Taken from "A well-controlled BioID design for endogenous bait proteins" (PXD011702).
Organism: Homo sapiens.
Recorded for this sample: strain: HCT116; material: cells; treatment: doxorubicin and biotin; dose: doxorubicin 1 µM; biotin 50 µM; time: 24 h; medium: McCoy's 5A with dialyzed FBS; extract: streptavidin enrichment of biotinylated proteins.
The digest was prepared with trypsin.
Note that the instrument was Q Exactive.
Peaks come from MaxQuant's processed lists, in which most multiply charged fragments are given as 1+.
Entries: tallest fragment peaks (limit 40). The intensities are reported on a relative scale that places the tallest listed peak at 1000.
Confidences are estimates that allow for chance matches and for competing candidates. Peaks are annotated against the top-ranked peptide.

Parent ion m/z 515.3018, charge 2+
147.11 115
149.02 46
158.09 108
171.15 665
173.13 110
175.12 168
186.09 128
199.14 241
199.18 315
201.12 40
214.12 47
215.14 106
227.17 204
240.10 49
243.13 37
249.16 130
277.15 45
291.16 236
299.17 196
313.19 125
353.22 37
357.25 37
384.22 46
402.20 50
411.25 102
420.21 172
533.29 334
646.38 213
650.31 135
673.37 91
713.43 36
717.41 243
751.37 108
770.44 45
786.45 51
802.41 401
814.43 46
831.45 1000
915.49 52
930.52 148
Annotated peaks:
  147.11 y1 +K
  291.16 y3 +SG
  420.21 y4 +E
  533.29 y5 +I
  646.38 y6 +I
  717.41 y7 +A
  831.45 y8 +N
  930.52 y9 +V
  199.14 b2 +VV
  313.19 b3 +N
  384.22 b4 +A
  402.20 y4-H2O
  814.43 y8-NH3
  171.15 a2
  158.09 internal NA-CO
  186.09 internal NA
  199.18 internal II-CO
  214.12 internal VN
  215.14 internal IE-CO
  227.17 internal II
  243.13 internal IE
  299.17 internal NAI
Best candidate: VVNAIIESGK - 99%
Mods: none
Elemental formula: C45H80N12O15
Precursor mass error: +2.4 ppm
Bonds covered: 8 of 9
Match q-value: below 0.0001
Precursor neutral mass: 1028.589 Da
Residues the ladder does not order: S8-G9